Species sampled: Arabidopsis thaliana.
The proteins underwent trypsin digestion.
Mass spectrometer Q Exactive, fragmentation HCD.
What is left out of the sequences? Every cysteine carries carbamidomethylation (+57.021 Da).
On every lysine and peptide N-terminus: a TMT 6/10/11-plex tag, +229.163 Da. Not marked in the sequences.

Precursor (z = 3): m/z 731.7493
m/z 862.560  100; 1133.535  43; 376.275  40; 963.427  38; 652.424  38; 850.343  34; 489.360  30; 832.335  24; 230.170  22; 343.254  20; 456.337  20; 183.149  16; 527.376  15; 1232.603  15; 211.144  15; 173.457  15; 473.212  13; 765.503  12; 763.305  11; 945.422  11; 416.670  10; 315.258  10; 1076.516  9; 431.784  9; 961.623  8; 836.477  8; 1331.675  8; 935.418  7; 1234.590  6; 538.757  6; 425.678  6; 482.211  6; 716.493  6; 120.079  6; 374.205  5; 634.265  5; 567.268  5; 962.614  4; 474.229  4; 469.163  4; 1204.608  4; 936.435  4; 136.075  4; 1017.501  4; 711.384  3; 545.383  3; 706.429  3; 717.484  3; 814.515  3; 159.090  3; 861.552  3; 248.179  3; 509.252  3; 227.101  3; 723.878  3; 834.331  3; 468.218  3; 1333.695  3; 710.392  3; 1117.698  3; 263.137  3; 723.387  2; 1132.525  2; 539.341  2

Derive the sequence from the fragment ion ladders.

The neutral mass calculated from the precursor m/z 731.7493 and charge 3+ is 2192.226 Da.

y ladder, read from the C-terminal end, beginning with water plus a proton (19.018):
y1 376.275: +357.257 = K(+229.16)
y2 489.360: +113.085 = L/I
y3 652.424: +163.064 = Y
y4 765.503: +113.079 = L/I
y5 862.560: +97.057 = P
y6 961.623: +99.063 = V
The whole peptide (MH+) lies 1231.61 above the last y ion, matching a gap that this step does not resolve

The b series goes from the N-terminus, and its starting value is a proton (1.007):
b 634.265: +633.258 = a gap that this step does not resolve
b 763.305: +129.040 = E
b 850.343: +87.038 = S
b 963.427: +113.084 = L/I
b 1076.516: +113.089 = L/I
b 1133.535: +57.019 = G
b 1232.603: +99.068 = V
b 1331.675: +99.072 = V

The steps fix [gap 633.258]ESLLGVVPLYLK, where a mass stands for residues that they leave open. L is written for L/I.

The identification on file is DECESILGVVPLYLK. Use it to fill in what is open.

[TMT6plex]-DEC[Carbamidomethyl] weighs 633.263, for the gap of 633.258.
Peptide mass: 2192.217 Da (calculated).

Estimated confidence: 0.99
Assignments:
y1: 376.275
y2: 489.360
y3: 652.424
y4: 765.503
y5: 862.560
y5 2+: 431.784
y6: 961.623
b3: 634.265
b4: 763.305
b5: 850.343
b6: 963.427
b7: 1076.516
b8: 1133.535
b9: 1232.603
b10: 1331.675
b5-H2O: 832.335
b6-H2O: 945.422
a9: 1204.608
internal-PL-CO: 183.149
internal-PL: 211.144
internal-PLY: 374.205
imm(Y): 136.075
cleaved tag: 230.170